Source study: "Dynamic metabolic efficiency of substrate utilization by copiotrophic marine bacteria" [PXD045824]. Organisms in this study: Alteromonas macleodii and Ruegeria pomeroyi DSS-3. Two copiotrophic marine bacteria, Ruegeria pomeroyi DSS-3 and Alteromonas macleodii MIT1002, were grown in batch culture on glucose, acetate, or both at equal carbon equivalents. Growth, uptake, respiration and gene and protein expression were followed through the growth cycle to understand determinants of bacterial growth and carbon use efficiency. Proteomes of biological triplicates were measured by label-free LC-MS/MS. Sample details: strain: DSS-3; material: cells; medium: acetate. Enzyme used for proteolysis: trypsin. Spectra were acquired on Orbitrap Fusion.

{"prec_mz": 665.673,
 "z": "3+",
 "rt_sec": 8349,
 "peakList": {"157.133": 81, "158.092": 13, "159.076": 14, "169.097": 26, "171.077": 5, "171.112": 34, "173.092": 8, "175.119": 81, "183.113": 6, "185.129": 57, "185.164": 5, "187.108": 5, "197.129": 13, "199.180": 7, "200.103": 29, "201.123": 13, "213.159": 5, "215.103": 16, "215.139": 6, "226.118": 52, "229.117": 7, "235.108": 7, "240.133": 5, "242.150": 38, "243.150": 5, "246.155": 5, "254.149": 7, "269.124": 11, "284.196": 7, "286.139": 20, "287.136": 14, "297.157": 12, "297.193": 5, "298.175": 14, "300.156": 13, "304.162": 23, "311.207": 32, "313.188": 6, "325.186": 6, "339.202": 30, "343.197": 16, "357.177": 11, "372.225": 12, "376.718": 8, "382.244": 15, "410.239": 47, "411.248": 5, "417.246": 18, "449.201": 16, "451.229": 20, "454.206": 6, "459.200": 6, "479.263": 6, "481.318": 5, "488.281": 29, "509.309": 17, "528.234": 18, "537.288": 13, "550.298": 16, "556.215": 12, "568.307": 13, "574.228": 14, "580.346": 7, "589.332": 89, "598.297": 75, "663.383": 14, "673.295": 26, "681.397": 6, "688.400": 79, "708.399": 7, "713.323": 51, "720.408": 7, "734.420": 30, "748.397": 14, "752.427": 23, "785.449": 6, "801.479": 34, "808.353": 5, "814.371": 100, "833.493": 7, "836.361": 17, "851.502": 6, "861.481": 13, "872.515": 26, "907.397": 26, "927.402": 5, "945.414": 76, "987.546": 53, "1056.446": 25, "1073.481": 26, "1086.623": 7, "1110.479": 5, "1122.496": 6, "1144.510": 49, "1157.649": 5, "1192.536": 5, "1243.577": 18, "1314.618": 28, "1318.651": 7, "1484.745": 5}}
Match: ALGTPAGIAVAQMTDFFER - firm
Modifications: none
Calculated monoisotopic mass: 1993.9931 Da
Intensity explained: 58%
Bonds covered: 15 of 18
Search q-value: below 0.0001
Source protein: Inosine-uridine preferring nucleoside hydrolase (iunH, Q5LQL8)
Position in protein: 211-229
Measured neutral mass: 1993.997 Da
Order not shown by the fragments: A1-L2, P5-G7
Labelled peaks: a(2) (157.133), y(1)-NH3 (158.092), int(GT) (159.076), int(PA) (169.097), int(LG) (171.112), y(1) (175.119), b(2) (185.129), int(AQ) (200.103), y(3)^2+ (226.118), b(3) (242.150), int(IAV) (284.196), y(2)-NH3 (287.136), y(2) (304.162), int(AGIA) (313.188), b(4)-H2O (325.186), int(PAGI) (339.202), b(4) (343.197), int(PAGIA) (410.239), y(3) (451.229), int(PAGIAV) (509.309), y(8)-H2O^2+ (528.234), b(7)-H2O (550.298), b(7) (568.307), y(4) (598.297), b(8)-H2O (663.383), b(8) (681.397), y(5) (713.323), b(9)-H2O (734.420), b(9) (752.427), y(6) (814.371), b(10)-H2O (833.493), b(10) (851.502), y(7)-H2O (927.402), y(7) (945.414), y(8)-NH3 (1056.446), y(8) (1073.481), y(9) (1144.510), y(10) (1243.577), y(11) (1314.618)
Another precursor seems to contribute: VGC(cam)AADVYAVDALVTAIER, charge 3, m/z 665.01; its peaks: y(3) (417.246), b(5) (459.200), y(4) (488.281), b(6) (574.228), y(5) (589.332), b(7) (673.295), y(6) (688.400), y(7) (801.479), b(8) (836.361), y(8) (872.515), b(9) (907.397), y(9) (987.546), y(11) (1157.649), b(12) (1192.536)